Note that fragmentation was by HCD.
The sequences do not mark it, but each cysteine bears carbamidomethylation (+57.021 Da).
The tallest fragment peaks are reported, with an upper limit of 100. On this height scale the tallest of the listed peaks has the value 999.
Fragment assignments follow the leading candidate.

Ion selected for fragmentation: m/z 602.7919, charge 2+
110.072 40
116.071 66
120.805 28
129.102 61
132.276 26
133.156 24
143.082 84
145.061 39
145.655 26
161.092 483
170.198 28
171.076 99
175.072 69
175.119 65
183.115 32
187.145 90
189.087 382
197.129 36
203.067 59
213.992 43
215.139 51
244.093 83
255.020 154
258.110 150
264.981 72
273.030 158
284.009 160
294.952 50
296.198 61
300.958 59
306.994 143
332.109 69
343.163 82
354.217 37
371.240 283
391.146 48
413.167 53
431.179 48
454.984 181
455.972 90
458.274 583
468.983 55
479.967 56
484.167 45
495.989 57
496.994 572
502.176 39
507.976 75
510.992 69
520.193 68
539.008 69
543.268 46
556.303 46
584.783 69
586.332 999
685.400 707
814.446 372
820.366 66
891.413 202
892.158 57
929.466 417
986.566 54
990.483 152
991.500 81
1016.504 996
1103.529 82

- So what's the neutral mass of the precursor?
  With 1.00728 as the proton mass, (m/z − 1.00728) × 2 = 1203.569 Da.

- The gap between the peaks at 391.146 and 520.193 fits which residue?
  The separation is 129.047, consistent with glutamate (E) at residue mass 129.043.

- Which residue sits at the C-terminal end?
  R, arginine.

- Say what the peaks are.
  161.092 [a2]; 171.076 [b2-H2O]; 175.072 [int SS]; 175.119 [y1]; 189.087 [b2]; 197.129 [int PV]; 203.067 [int SD]; 258.110 [b3-H2O]; 332.109 [int SDE]; 354.217 [y3-NH3]; 371.240 [y3]; 391.146 [b4]; 431.179 [int SDEV]; 458.274 [y4]; 502.176 [b5-H2O]; 520.193 [b5]; 543.268 [y10-H2O 2+]; 586.332 [y5]; 685.400 [y6]; 814.446 [y7]; 929.466 [y8]; 1016.504 [y9]; 1103.529 [y10]

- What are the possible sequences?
  TSSDEVQSPVR
Estimated confidence: 90%

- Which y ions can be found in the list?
  y1, y3, y4, y5, y6, y7, y8, y9 and y10.

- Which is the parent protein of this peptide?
  Cyclin-dependent kinase 16 (CDK16, Q00536), residues 88 to 98.

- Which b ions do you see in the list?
  b2, b4 and b5.